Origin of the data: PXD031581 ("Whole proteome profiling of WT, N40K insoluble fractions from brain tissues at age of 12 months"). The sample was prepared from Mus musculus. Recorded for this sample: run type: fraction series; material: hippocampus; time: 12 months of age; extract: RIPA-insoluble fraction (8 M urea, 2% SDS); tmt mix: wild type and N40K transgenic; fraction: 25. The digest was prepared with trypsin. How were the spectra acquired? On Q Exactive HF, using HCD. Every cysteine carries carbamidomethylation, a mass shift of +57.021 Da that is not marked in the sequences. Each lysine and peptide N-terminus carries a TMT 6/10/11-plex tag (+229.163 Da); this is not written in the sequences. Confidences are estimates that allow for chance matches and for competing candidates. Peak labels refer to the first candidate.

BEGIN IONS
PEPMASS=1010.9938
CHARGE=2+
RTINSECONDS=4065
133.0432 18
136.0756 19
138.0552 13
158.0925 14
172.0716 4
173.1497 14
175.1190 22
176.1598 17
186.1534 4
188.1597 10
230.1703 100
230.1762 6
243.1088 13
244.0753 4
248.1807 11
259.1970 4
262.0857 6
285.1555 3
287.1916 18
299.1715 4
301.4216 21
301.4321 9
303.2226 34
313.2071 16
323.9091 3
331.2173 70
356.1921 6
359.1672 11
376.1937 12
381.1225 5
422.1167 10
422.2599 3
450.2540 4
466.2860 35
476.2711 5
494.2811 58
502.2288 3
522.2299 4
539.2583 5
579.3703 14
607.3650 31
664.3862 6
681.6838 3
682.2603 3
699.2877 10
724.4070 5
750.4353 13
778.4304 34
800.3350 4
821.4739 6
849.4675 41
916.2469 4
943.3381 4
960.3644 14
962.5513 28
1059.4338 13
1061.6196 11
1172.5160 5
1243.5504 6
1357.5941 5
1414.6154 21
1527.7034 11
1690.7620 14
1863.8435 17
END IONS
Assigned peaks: 175.1190 y1+; 376.1937 y4+; 539.2583 y5+; 699.2877 y6+; 800.3350 y7+; 960.3644 y8+; 1059.4338 y9+; 1172.5160 y10+; 1243.5504 y11+; 1357.5941 y12+; 1414.6154 y13+; 1527.7034 y14+; 1690.7620 y15+; 331.2173 b1+; 494.2811 b2+; 607.3650 b3+; 664.3862 b4+; 778.4304 b5+; 849.4675 b6+; 962.5513 b7+; 1061.6196 b8+; 158.0925 y1-NH3+; 359.1672 y4-NH3+; 522.2299 y5-NH3+; 682.2603 y6-NH3+; 943.3381 y8-NH3+; 476.2711 b2-H2O+; 303.2226 a1+; 466.2860 a2+; 579.3703 a3+; 750.4353 a5+; 821.4739 a6+; 172.0716 int. GN; 243.1088 int. GNA; 244.0753 int. CT-H2O; 262.0857 int. CT; 285.1555 int. LGN; 299.1715 int. NAL; 356.1921 int. LGNA; 381.1225 int. CYG; 422.1167 int. CTC; 133.0432 Imm-C(cam); 136.0756 Imm-Y; 230.1703 tag ion
Proposed peptide: TYLGNALVCTCYGGSR
P(correct): 99%
PTMs: only the fixed ones; Chemical formula: C83[13C]4H138N23[15N]O27S2; Calculated monoisotopic mass: 2019.9709 Da; Mass error: +1.1 ppm; Bond coverage: 13 of 15; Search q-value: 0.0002; Source protein: Fibronectin (Fn1, P11276); Protein's organism: Mus musculus; Precursor neutral mass: 2019.973 Da; Order not fixed by the main ion series: G13-S15